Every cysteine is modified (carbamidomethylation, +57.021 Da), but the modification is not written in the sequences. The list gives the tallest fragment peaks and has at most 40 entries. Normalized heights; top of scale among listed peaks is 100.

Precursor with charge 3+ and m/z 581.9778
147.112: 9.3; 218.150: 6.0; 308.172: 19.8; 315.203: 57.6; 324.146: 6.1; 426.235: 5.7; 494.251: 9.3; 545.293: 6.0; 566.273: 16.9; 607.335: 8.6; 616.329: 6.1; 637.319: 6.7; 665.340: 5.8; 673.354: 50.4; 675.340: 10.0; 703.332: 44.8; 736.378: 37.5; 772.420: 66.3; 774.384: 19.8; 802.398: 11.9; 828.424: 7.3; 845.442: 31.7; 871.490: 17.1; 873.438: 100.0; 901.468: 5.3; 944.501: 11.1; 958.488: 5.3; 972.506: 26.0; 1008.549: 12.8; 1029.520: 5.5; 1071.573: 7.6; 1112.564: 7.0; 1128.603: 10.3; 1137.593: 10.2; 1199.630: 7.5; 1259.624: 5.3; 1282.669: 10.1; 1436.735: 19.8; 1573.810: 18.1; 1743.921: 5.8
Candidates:
* VAHWIEHVVGATEPAK [0.99]
Chemical formula: C80H122N22O22
Intensity explained: 77%
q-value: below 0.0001
Source protein: Uncharacterized protein (g.16029, A0A1B6GEX7)
Neutral mass: 1742.912 Da
Fragment ions: 147.112 (y1 +K); 218.150 (y2 +A); 315.203 (y3 +P); 545.293 (y5 +TE); 616.329 (y6 +A); 673.354 (y7 +G); 772.420 (y8 +V); 871.490 (y9 +V); 1008.549 (y10 +H); 1137.593 (y11 +E); 1573.810 (y14 +HWI); 308.172 (b3 +VAH); 494.251 (b4 +W); 607.335 (b5 +I); 736.378 (b6 +E); 873.438 (b7 +H); 972.506 (b8 +V); 1071.573 (b9 +V); 1128.603 (b10 +G); 1199.630 (b11 +A); 426.235 (y4-H2O); 1282.669 (b12-H2O); 845.442 (a7); 1743.921 (precursor); 324.146 (HW internal); 566.273 (HWIE internal)

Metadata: Sample conditions: organism: Cuerna striata; material: spermatostyles (pooled from several males); extract: SDS-PAGE gel slice, in-gel tryptic digest; fraction: gel slice 2. Enzyme used for proteolysis: trypsin. The spectra were recorded on Orbitrap Fusion Lumos.